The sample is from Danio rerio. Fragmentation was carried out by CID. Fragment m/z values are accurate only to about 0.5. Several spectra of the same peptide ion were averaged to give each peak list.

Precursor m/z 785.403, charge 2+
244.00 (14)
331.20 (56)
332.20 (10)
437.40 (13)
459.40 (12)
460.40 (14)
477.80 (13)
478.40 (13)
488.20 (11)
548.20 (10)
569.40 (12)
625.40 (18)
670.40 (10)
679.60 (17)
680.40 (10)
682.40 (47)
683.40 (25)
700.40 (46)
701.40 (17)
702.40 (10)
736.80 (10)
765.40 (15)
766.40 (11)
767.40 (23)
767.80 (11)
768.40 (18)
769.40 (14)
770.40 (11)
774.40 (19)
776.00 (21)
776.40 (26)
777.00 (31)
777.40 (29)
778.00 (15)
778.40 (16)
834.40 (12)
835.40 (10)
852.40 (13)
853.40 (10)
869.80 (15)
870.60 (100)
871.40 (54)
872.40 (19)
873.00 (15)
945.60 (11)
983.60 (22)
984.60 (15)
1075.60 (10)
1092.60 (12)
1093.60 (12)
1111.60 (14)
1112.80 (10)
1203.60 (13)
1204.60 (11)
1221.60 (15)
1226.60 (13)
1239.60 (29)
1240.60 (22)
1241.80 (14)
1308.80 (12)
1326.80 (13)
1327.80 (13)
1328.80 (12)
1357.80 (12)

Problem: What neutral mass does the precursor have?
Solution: 1568.791 Da, found by subtracting 1.00728 from the m/z and multiplying the difference by 2.

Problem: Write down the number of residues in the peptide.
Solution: 14 residues in total.

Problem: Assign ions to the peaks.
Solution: 331.20 y3, 459.40 b4, 478.40 y4, 569.40 b5-H2O, 625.40 y5, 679.60 y12 2+, 682.40 y6, 700.40 b6, 701.40 b6 M+1, 765.40 y7-H2O, 776.40 parent-H2O 2+, 870.60 y8, 871.40 y8 M+1, 945.60 b9, 983.60 y9, 984.60 y9 M+1, 1075.60 b10-NH3, 1092.60 b10, 1093.60 y10-H2O, 1111.60 y10, 1221.60 b11-H2O, 1226.60 y11, 1239.60 b11, 1240.60 b11 M+1, 1326.80 b12, 1327.80 b12 M+1, 1357.80 y12

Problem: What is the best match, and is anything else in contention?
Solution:
  LVMDQISTGFFSPK (confidence 99%)

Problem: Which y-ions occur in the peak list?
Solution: y3, y4, y5, y6, y8, y9, y10, y11 and y12.